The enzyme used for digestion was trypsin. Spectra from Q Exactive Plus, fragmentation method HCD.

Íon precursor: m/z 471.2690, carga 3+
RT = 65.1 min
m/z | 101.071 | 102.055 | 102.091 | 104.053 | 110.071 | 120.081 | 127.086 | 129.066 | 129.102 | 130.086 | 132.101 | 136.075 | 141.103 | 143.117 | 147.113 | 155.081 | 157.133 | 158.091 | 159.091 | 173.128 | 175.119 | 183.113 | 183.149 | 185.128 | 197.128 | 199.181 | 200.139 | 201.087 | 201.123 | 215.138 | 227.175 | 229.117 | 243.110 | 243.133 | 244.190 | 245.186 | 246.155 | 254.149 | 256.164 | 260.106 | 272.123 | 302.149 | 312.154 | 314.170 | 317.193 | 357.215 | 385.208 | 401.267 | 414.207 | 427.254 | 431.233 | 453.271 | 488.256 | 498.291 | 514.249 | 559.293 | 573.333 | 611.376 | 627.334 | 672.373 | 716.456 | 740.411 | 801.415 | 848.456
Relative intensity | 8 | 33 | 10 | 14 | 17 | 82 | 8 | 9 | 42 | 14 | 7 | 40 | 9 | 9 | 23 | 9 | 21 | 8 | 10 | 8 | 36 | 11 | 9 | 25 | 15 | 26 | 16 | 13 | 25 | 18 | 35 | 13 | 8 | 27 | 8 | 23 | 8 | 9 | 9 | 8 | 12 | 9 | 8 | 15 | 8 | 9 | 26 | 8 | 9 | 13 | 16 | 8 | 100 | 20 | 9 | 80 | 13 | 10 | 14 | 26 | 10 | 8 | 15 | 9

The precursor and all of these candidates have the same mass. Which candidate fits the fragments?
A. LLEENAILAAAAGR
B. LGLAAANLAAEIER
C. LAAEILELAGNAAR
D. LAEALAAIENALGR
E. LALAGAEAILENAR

Choose C, LAAEILELAGNAAR.

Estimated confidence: very high
Annotation: 175.119: y1, 246.155: y2, 317.193: y3, 431.233: y4, 488.256: y5, 559.293: y6, 672.373: y7, 801.415: y8, 185.128: b2, 256.164: b3, 385.208: b4, 498.291: b5, 611.376: b6, 740.411: b7, 158.091: y1-17, 414.207: y4-17, 157.133: a2, 357.215: a4, 243.110: int AGN, 272.123: int AAE, 314.170: int AEI, 427.254: int AEIL, 102.055: E immonium